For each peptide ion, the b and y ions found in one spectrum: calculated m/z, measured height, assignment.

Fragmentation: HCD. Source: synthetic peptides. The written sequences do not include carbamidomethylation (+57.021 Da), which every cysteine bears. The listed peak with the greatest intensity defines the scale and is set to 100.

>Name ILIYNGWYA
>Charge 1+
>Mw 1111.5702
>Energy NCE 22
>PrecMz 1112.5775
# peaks
227.175: 5% <b2>; 253.118: 5% <y2>; 340.259: 10% <b3>; 503.323: 9% <b4>; 610.262: 17% <y5>; 617.366: 23% <b5>; 674.387: 21% <b6>; 773.325: 41% <y6>; 860.466: 100% <b7>; 886.409: 15% <y7>;
1023.530: 72% <b8>
END

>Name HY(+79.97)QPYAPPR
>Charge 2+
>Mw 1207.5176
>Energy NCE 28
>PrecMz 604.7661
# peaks
175.119: 12% <y1>; 272.172: 4% <y2>; 350.692: 1% <y6^2+>; 369.224: 78% <y3>; 381.096: 75% <b2>; 440.262: 24% <y4>; 509.154: 34% <b3>; 603.325: 4% <y5>; 700.378: 100% <y6>; 769.271: 15% <b5>;
828.436: 75% <y7>; 840.308: 56% <b6>; 937.360: 2% <b7>; 1071.466: 80% <y8>
END

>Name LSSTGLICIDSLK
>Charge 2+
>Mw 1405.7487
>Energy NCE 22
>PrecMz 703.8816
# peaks
147.113: 6% <y1>; 201.123: 29% <b2>; 347.229: 12% <y3>; 389.203: 6% <b4>; 446.225: 12% <b5>; 462.256: 18% <y4>; 559.309: 29% <b6>; 560.308: 18% <y10^2+>; 575.340: 12% <y5>; 603.824: 47% <y11^2+>;
647.340: 12% <y12^2+>; 672.393: 18% <b7>; 735.371: 100% <y6>; 848.455: 94% <y7>; 961.539: 29% <y8>; 1018.560: 65% <y9>; 1060.534: 6% <b10>; 1119.608: 24% <y10>; 1206.640: 35% <y11>; 1293.672: 12% <y12>
END

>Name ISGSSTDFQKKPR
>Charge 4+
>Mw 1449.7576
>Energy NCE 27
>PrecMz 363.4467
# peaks
175.119: 8% <y1>; 201.123: 16% <b2>; 258.145: 2% <b3>; 264.684: 4% <y4^2+>; 268.501: 5% <y6^3+>; 272.172: 61% <y2>; 306.843: 2% <y7^3+>; 328.714: 5% <y5^2+>; 340.526: 2% <y8^3+>; 345.177: 3% <b4>;
369.537: 3% <y9^3+>; 393.872: 2% <b11^3+>; 398.547: 3% <y10^3+>; 400.267: 46% <y3>; 402.248: 78% <y6^2+>; 417.554: 2% <y11^3+>; 432.209: 1% <b5>; 459.761: 100% <y7^2+>; 510.285: 82% <y8^2+>; 528.362: 57% <y4>;
553.801: 99% <y9^2+>; 590.304: 2% <b11^2+>; 597.317: 87% <y10^2+>; 625.828: 57% <y11^2+>; 656.420: 25% <y5>; 803.489: 11% <y6>; 918.516: 10% <y7>; 1019.563: 3% <y8>
END

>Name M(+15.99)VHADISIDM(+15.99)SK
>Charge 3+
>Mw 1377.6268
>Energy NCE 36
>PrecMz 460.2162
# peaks
147.113: 11% <y1>; 234.145: 38% <y2>; 285.621: 10% <b5^2+>; 305.149: 3% <y5^2+>; 381.180: 32% <y3>; 384.170: 26% <b3>; 385.679: 2% <b7^2+>; 455.207: 13% <b4>; 496.207: 100% <y4>; 570.234: 95% <b5>;
609.291: 39% <y5>; 683.318: 24% <b6>; 696.323: 30% <y6>; 770.350: 10% <b7>
END